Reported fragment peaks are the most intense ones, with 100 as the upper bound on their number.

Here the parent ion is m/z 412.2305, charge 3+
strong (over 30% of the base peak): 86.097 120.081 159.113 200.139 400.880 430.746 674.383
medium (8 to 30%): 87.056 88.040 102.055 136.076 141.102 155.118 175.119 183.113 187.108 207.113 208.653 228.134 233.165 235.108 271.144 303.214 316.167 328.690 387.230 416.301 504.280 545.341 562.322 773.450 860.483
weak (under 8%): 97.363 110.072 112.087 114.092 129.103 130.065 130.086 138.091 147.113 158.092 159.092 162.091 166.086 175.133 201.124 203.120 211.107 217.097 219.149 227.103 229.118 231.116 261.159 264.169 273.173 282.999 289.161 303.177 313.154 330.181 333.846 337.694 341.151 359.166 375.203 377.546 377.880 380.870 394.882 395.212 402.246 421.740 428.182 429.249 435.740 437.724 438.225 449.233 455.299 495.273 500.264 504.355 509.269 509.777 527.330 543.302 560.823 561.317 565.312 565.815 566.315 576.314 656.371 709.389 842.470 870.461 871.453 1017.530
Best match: NLFSVEELKR
Probability: 0.99
Other possibilities: n/a
Mods: none | Molecular formula: C55H91N15O17 | Share of listed intensity explained: 73% | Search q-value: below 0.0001 | Protein match: Transcriptional regulator, TetR family (Pden_4630, A1BAZ9) | Location: 171-180 | Organism: Paracoccus denitrificans | Neutral mass: 1233.670 Da | Residues whose order the peaks leave open: none
Fragment ions:
* 86.097 = Imm-L/I
* 87.056 = a1
* 102.055 = Imm-E
* 112.087 = Imm-R-NH3
* 120.081 = Imm-F
* 158.092 = y1-NH3
* 159.113 = int. SV-CO
* 175.119 = y1
* 187.108 = int. SV
* 200.139 = a2
* 201.124 = int. VE-CO
* 207.113 = int. FS-CO
* 208.653 = y3++
* 211.107 = b2-NH3
* 217.097 = int. FS-H2O
* 228.134 = b2
* 229.118 = int. VE
* 233.165 = int. LF-CO
* 235.108 = int. FS
* 261.159 = int. LF
* 264.169 = y4-H2O++
* 273.173 = y4++
* 303.214 = y2
* 328.690 = y5-H2O++
* 337.694 = y5++
* 375.203 = b3
* 387.230 = y6++
* 416.301 = y3
* 421.740 = y7-H2O++
* 430.746 = y7++
* 495.273 = y8-H2O++
* 504.280 = y8++
* 527.330 = y4-H2O
* 545.341 = y4
* 560.823 = y9++
* 656.371 = y5-H2O
* 674.383 = y5
* 773.450 = y6
* 842.470 = y7-H2O
* 860.483 = y7

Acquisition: The analysed material came from Paracoccus denitrificans SD1. Sample conditions: material: cells. Enzymatic digestion was performed using trypsin. Tandem mass spectra were obtained on Orbitrap Exploris 480 by means of HCD fragmentation.